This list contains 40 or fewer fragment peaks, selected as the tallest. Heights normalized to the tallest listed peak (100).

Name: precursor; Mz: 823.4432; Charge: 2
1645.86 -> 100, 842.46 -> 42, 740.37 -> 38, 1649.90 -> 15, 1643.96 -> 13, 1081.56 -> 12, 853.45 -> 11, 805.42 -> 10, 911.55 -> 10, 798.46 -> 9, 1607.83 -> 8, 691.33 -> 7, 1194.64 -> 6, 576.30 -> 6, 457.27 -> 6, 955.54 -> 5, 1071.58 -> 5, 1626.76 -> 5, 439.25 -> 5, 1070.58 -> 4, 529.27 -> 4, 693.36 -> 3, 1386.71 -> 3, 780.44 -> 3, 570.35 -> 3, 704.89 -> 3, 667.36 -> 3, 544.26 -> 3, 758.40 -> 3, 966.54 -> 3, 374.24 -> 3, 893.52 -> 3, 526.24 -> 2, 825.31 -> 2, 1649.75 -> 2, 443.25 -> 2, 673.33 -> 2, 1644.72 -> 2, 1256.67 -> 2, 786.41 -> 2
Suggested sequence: FLEK(cm)DIPEEILNK
Match probability: 75%
Neutral mass: 1644.872 Da
Fragment matches: 1645.86 parent+, 842.46 y7+, 691.33 b5+, 576.30 b4+, 955.54 y8+, 693.36 b11++, 544.26 internal LEK(cm)D, 374.24 y3+, 1256.67 y10+, 786.41 b6-H2O+

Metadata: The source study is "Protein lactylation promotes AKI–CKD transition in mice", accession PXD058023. This sample is of Mus musculus origin. Conditions of this sample: material: kidney. The proteins underwent trypsin digestion. The instrument in this experiment was timsTOF Pro. Fragment peaks have been charge-reduced to 1+ wherever their charge could be determined.